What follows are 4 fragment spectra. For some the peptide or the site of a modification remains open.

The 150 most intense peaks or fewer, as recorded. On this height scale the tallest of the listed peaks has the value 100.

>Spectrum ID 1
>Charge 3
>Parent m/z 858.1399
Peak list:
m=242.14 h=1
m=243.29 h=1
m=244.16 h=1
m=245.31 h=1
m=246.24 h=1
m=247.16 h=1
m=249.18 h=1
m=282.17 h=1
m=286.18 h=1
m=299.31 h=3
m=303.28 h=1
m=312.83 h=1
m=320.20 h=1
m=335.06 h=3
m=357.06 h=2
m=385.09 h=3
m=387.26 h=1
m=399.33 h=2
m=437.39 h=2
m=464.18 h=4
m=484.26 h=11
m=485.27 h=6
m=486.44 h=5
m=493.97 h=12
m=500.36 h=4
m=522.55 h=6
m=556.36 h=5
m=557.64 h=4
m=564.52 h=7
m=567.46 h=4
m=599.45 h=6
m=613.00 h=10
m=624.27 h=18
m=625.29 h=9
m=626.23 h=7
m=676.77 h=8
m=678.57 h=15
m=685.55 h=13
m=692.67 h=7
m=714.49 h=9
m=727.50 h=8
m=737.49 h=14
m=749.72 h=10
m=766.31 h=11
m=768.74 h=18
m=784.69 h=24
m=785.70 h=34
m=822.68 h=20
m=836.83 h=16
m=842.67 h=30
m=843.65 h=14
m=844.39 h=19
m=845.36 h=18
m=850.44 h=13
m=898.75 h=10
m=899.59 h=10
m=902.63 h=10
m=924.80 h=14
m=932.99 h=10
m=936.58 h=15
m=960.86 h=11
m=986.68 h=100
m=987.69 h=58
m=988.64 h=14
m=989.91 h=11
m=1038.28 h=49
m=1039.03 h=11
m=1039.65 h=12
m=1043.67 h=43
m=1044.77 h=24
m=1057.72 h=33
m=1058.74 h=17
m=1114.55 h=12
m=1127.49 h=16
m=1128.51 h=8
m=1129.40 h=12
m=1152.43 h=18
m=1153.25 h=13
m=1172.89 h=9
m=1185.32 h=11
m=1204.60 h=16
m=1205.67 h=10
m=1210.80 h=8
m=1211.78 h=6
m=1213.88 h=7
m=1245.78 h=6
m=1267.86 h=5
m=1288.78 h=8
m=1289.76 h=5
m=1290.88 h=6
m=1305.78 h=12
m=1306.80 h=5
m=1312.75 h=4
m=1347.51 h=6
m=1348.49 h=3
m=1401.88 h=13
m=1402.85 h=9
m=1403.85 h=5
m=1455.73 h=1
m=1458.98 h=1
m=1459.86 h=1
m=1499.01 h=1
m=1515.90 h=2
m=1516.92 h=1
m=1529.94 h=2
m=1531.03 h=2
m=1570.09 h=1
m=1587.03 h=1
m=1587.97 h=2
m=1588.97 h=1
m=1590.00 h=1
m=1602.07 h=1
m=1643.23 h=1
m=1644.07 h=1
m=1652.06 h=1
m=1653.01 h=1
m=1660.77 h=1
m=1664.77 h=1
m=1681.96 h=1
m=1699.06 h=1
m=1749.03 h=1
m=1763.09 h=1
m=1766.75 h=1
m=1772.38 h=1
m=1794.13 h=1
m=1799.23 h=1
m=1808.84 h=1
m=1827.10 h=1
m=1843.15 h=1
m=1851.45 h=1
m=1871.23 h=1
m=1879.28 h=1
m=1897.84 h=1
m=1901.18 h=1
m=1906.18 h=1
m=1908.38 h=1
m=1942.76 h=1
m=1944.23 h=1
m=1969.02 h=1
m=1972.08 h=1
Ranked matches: {"VETGVLKPGM(+57.02)VVTFAPVNVTTEVK": "55%", "VETGVLK(+57.02)PGMVVTFAPVNVTTEVK": "15%"}
Peak assignments for the leading candidate: y9 2+ (493.97), b6 (599.45), b7 (727.50), b14-H2O 2+ (749.72), b16 2+ (842.67), y9 (986.68), b19-H2O 2+ (989.91), y10-H2O (1039.65), y19 2+ (1043.67), y10 (1057.72), y10 M+1 (1058.74), y22 2+ (1172.89), y11 (1204.60), y11 M+1 (1205.67), b23 2+ (1213.88), b12 (1267.86), y12-NH3 (1288.78), y12-NH3 M+1 (1289.76), y12 (1305.78), y12 M+1 (1306.80)

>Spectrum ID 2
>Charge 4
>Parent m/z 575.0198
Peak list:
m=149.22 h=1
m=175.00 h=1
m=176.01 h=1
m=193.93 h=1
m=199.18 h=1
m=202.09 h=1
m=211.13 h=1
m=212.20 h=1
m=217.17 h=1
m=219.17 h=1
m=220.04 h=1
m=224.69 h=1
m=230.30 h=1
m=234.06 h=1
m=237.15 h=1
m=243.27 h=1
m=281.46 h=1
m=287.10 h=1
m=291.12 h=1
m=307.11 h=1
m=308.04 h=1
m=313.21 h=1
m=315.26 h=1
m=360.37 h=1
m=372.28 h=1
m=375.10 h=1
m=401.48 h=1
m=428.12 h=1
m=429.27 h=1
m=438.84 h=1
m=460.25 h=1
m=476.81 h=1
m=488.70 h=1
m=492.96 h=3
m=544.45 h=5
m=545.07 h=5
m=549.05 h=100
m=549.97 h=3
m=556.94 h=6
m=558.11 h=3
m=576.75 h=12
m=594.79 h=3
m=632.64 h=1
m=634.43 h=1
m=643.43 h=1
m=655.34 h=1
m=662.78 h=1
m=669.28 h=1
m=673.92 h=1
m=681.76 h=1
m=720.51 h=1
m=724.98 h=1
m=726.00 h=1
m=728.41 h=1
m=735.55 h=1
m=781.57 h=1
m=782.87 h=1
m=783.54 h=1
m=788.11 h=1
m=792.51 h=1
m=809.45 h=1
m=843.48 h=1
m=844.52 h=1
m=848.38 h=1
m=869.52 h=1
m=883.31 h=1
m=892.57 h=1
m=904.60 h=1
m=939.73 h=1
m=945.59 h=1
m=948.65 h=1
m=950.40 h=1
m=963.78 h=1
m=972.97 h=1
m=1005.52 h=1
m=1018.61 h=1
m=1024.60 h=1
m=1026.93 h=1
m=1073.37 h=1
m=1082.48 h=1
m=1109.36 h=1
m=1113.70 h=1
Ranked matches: no peptide assigned

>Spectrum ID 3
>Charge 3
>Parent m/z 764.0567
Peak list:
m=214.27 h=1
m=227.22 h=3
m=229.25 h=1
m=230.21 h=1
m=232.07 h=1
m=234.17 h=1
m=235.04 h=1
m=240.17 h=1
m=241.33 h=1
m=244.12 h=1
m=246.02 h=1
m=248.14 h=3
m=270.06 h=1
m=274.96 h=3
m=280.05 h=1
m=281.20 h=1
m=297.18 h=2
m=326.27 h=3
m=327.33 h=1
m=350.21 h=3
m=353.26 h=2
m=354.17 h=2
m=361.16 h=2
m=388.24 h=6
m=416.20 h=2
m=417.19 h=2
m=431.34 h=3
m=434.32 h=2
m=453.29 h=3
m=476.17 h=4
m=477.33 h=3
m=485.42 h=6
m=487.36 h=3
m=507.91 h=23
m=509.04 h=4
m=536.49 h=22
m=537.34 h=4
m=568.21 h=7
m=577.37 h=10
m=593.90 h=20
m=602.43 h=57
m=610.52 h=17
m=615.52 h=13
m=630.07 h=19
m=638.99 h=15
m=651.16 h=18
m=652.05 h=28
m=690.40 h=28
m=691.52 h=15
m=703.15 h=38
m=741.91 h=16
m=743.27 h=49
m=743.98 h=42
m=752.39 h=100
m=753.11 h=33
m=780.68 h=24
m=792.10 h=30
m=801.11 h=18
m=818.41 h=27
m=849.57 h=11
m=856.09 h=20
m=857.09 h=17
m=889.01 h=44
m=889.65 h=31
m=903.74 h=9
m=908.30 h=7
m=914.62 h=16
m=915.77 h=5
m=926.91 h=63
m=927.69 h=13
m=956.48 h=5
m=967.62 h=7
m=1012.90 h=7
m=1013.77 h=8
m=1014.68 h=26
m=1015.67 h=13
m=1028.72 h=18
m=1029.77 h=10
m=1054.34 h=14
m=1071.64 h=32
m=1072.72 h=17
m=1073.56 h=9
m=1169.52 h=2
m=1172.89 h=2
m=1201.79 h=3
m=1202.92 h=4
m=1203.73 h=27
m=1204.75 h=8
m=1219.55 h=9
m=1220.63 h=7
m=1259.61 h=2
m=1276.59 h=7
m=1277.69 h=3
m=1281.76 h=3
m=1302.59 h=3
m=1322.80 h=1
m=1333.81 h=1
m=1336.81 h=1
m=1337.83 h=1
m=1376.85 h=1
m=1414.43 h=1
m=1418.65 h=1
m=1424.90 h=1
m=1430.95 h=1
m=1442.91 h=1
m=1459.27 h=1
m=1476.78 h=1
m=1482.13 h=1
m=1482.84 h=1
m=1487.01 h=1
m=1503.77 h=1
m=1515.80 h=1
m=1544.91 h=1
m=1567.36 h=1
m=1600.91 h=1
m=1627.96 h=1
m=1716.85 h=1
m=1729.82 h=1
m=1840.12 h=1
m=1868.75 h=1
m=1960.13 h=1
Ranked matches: {"(+57.02)-KIWC(+57.02)FGPDGTGPNILTDITK": "60%", "K(+57.02)IWC(+57.02)FGPDGTGPNILTDITK": "15%"}
Peak assignments for the leading candidate: y2 (248.14), y4 (476.17), b3 (485.42), y9 2+ (507.91), y10 2+ (536.49), y5 (577.37), b10 2+ (610.52), y12 2+ (615.52), b11-H2O 2+ (630.07), b11 2+ (638.99), y6 (690.40), y6 M+1 (691.52), b13 2+ (743.98), b14 2+ (801.11), b6 (849.57), y17 2+ (903.74), b16 2+ (908.30), b17-H2O 2+ (956.48), y9 (1014.68), y9 M+1 (1015.67), y10 (1071.64), y11 (1172.89), b10 (1219.55), b10 M+1 (1220.63), b11-NH3 (1259.61), b11 (1276.59), b11 M+1 (1277.69)

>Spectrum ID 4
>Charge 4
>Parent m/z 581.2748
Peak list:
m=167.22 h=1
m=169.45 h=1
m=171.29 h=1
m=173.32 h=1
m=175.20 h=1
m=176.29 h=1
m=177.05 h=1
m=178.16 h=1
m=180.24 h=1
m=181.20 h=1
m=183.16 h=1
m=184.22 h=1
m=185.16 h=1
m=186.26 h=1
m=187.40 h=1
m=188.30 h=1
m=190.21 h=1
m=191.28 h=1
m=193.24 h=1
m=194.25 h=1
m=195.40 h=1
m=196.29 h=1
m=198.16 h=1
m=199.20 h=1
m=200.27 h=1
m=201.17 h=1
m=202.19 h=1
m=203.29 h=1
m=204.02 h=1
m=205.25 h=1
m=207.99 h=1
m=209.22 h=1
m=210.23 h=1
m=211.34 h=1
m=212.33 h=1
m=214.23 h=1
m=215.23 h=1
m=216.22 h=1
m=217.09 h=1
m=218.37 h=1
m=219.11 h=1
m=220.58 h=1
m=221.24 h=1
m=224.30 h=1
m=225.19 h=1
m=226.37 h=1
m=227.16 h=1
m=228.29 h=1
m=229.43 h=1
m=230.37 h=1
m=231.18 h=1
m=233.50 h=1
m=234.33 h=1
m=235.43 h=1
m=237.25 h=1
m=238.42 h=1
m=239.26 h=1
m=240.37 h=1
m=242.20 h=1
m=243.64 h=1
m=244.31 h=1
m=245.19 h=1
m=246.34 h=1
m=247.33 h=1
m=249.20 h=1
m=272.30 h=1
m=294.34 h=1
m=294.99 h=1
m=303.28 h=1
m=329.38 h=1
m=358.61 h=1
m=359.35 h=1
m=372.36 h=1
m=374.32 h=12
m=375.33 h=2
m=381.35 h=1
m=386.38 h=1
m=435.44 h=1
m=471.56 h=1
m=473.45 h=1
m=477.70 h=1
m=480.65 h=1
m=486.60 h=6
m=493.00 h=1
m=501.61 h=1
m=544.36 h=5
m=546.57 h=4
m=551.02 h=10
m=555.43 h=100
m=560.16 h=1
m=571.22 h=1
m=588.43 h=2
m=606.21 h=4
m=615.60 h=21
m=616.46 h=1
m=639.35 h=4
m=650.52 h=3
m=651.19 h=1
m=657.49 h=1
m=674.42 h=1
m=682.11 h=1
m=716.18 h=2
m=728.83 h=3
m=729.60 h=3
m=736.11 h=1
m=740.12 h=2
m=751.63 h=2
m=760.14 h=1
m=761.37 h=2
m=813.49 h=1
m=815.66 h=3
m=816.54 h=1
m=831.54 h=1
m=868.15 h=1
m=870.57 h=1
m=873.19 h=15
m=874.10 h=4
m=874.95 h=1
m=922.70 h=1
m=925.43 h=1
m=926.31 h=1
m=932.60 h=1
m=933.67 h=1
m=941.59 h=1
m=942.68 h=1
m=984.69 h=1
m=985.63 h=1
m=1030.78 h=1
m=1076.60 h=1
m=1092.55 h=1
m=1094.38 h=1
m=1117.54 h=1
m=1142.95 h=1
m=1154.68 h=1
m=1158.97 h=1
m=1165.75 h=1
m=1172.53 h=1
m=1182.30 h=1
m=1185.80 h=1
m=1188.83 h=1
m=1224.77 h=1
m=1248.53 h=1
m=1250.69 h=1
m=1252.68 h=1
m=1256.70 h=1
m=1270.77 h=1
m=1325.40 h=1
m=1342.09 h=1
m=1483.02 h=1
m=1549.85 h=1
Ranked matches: {"ADRDESSPYAAM(+57.02)LAAQDVAQR": "30%"}
Peak assignments: y3 (374.32), y3 M+1 (375.33), y9 2+ (486.60), y5 (588.43), y11 2+ (615.60), b7 (761.37)

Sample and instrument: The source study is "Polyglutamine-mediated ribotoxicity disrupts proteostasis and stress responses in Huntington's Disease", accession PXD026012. The study's record names Homo sapiens and Mus musculus. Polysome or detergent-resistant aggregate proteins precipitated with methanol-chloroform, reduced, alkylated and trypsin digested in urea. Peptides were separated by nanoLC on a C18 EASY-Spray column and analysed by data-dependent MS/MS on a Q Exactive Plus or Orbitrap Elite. The digestion used trypsin. Expect fragment mass errors of up to 0.5 m/z.